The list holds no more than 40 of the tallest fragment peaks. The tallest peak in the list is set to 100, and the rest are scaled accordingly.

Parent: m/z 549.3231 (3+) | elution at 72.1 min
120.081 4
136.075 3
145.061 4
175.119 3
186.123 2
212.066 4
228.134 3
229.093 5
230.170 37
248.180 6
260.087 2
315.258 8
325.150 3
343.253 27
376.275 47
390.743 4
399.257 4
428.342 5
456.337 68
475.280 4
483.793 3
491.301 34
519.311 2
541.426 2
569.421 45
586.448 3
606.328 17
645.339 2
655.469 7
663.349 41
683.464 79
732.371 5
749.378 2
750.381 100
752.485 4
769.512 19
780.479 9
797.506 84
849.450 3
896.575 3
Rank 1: [TMT6plex]-LILNNVSGDDK[TMT6plex]
Certainty: very strong
Calculated monoisotopic mass: 1644.9452 Da
Intensity explained: 93%
Observed mass: 1644.947 Da
Order not shown by the fragments: none
Annotation: 145.06 int(SG) | 228.13 int(LN) | 229.09 int(NN) | 230.17 intact tag | 260.09 int(SGD) | 315.26 a1+ | 343.25 b1+ | 376.28 y1+ | 428.34 a2+ | 456.34 b2+ | 491.30 y2+ | 541.43 a3+ | 569.42 b3+ | 606.33 y3+ | 645.34 y4-H2O+ | 655.47 a4+ | 663.35 y4+ | 683.46 b4+ | 732.37 y5-H2O+ | 750.38 y5+ | 769.51 a5+ | 780.48 b5-NH3+ | 797.51 b5+ | 849.45 y6+ | 896.58 b6+

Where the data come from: The sample is from Drosophila melanogaster. Conditions of this sample: run type: fraction series; strain: w1118; material: thorax (skeletal muscle), male; mixed conditions: age 1 week and 8 weeks; fraction: 3. Proteolytic enzyme: trypsin. Instrument: Orbitrap Fusion; fragmentation: HCD.